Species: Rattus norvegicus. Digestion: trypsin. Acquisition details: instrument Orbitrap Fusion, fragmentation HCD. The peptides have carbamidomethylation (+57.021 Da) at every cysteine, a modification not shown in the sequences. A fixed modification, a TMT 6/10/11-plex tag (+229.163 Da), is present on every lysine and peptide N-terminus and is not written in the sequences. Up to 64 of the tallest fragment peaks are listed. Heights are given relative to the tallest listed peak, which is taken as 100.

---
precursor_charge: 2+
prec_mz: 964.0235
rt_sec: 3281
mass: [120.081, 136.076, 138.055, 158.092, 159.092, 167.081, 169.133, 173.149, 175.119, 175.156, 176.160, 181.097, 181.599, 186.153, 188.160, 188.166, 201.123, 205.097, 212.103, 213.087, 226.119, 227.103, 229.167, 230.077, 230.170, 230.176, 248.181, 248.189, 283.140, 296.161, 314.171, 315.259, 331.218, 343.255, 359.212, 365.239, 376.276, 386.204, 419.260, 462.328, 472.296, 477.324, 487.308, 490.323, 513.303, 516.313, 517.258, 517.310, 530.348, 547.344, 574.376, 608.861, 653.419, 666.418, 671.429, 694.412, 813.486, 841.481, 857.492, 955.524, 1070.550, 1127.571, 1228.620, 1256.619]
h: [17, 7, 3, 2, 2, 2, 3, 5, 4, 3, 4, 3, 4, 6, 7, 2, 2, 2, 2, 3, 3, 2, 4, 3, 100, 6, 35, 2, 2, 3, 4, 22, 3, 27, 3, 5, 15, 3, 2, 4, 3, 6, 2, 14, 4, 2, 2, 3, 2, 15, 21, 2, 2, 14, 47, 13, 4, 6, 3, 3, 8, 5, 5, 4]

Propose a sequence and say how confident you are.
IFGFFNDGEPPTK (confidence 99%)

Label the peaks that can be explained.
120.08 imm(F) | 205.10 internal FG | 227.10 internal EP | 230.08 internal ND | 230.17 whole tag | 296.16 internal PPT | 315.26 a1+ | 343.26 b1+ | 376.28 y1+ | 462.33 a2+ | 477.32 y2+ | 490.32 b2+ | 547.34 b3+ | 574.38 y3+ | 653.42 y4-H2O+ | 666.42 a4+ | 671.43 y4+ | 694.41 b4+ | 813.49 a5+ | 841.48 b5+ | 857.49 y6+ | 955.52 b6+ | 1070.55 b7+ | 1127.57 b8+ | 1228.62 a9+ | 1256.62 b9+